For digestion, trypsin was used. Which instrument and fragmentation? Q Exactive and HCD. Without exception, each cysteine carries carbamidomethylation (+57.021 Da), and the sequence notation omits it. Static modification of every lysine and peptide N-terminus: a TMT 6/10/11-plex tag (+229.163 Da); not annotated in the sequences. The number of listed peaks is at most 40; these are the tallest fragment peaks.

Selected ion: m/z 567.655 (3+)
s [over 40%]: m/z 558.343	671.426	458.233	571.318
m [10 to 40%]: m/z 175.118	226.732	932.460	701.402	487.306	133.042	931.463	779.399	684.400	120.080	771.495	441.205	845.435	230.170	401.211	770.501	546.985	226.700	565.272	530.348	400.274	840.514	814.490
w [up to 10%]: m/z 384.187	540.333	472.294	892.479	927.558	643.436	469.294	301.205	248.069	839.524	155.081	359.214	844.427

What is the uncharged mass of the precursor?
1699.943 Da [(m/z − 1.00728) × 3].

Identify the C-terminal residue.
Arginine, i.e. R.

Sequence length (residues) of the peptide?
Peptide length = 14 residues.

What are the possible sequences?
AVSAIVSCLLGPER
Match probability: 99%

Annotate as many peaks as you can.
558.343: b4, 671.426: b5, 458.233: y4, 571.318: y5, 175.118: y1, 487.306: b3, 133.042: immonium C(cam), 931.463: y8, 684.400: y6, 441.205: y4-NH3, 230.170: cleaved tag, 401.211: y3, 770.501: b6, 530.348: a4, 400.274: b2, 384.187: y3-NH3, 540.333: b4-H2O, 643.436: a5, 469.294: b3-H2O, 301.205: b1, 248.069: SC internal, 155.081: GP internal, 844.427: y7